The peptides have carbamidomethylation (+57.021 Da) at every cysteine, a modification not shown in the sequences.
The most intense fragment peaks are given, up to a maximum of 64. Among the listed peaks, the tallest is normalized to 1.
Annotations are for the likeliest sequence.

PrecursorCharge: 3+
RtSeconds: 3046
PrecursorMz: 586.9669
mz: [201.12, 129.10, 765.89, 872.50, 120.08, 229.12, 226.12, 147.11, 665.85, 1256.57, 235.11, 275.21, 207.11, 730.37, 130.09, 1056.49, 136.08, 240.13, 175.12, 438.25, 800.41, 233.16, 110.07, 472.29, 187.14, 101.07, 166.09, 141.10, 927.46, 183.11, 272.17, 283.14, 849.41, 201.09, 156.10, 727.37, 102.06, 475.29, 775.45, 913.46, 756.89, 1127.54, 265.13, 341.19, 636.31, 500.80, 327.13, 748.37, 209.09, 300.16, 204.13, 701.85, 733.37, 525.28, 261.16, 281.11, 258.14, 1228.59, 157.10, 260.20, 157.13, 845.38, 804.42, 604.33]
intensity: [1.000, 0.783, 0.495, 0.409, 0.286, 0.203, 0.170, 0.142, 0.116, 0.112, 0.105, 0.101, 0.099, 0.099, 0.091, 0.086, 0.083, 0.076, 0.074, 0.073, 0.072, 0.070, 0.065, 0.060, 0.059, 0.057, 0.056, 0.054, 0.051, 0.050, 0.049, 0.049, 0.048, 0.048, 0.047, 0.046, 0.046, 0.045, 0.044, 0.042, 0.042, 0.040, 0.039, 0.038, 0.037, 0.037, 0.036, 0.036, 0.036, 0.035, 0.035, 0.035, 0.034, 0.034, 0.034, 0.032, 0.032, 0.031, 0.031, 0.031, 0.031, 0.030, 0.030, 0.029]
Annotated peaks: Q immonium 101.07; E immonium 102.06; y1-H2O+ 129.10; y1-NH3+ 130.09; y1+ 147.11; a2+ 201.12; b2+ 229.12; y2+ 275.21; b3+ 300.16; y4+ 475.29; y5+ 604.33; y11++ 665.85; y12++ 730.37; y6+ 733.37; y13-H2O++ 756.89; y13++ 765.89
Sequence: DIAELRQEAEEAEKK [0.99]
Formula: C73H123N21O29; Calculated mass: 1757.8796 Da; Precursor mass error: -0.4 ppm; Intensity explained: 51%; From protein: Zinc finger protein 318 (ZNF318, Q5VUA4); Protein positions: 955-969; Species: Homo sapiens; Measured neutral mass: 1757.879 Da; Stretches of unproven order: D1-I2, L5-A9, A12-E13

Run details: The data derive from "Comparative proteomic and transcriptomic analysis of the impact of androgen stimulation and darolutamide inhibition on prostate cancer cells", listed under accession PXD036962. The biological material was derived from Homo sapiens. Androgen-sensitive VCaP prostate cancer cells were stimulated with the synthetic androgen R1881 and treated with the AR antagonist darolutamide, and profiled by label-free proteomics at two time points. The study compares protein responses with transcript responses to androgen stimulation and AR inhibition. Conditions of this sample: strain: VCaP; material: prostate cancer cell line. The proteins had been digested by trypsin. Instrument = Q Exactive Plus; fragmentation = HCD.